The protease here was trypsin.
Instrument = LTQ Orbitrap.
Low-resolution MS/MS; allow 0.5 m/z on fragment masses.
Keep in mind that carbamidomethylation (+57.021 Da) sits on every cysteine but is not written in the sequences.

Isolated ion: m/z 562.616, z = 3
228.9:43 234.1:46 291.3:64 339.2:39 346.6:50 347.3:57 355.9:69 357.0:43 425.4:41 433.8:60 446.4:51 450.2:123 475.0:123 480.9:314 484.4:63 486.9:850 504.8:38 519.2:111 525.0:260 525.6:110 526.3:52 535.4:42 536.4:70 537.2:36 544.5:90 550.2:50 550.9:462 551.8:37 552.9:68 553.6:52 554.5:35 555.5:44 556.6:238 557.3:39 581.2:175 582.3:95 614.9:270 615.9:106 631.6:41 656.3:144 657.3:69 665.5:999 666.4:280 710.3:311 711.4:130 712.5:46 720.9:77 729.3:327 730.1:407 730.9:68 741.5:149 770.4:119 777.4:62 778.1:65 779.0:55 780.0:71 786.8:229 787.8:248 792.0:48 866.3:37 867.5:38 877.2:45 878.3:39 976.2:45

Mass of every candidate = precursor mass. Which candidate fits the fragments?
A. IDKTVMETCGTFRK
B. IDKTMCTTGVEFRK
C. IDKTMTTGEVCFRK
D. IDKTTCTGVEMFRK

Option D, IDKTTCTGVEMFRK. Series b and y, matched ions: 10 for A, 11 for B, 8 for C and 18 for D.

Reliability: very strong
Peak labels:
y11++	665.5
y12+++	486.9
y12++	729.3
y5+	710.3
y10++	614.9
y13+++	525.0
precursor-H2O+++	556.6
y13++	786.8
y4+	581.2
y11-H2O++	656.3
y5+ M+1	711.4
y3+	450.2
b13++	770.4
b10-H2O++	544.5
y8++	484.4
y7++	433.8
b2+	228.9
b3-H2O+	339.2
y7+	866.3